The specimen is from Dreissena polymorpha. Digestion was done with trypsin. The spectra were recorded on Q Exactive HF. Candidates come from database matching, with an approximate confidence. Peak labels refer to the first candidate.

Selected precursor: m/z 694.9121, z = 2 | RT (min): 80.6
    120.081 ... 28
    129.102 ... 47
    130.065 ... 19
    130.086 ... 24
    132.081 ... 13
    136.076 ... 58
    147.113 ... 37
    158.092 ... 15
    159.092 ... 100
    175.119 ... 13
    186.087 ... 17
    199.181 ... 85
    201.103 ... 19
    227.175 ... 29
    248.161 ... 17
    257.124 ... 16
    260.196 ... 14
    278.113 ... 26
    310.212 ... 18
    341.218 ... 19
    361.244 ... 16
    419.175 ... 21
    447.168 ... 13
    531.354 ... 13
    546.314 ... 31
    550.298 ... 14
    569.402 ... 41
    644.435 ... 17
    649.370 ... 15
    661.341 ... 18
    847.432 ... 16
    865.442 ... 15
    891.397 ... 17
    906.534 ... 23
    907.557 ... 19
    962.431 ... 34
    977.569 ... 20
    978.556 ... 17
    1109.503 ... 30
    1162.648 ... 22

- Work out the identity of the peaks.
  y1 +K (147.113), y2 +T (248.161), y3 +I (361.244), y5 +GI (531.354), y6 +L (644.435), y8 +FD (906.534), y9 +A (977.569), y11 +NA (1162.648), b2 +LI (227.175), b3 +N (341.218), y1-H2O (129.102), y1-NH3 (130.086), a2 (199.181), int(NAA) (257.124), Imm-F (120.081)

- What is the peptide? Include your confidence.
  LINAAFDLGIITK, probability 0.99

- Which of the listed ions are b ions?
  b2 and b3.

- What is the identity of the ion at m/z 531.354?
  The peak at m/z 531.354 is y5: the last 5 residues (GIITK), charge 1+.

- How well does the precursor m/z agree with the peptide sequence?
  Calc. m/z 694.9110, error +1.5 ppm.

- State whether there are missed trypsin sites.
  No missed cleavages.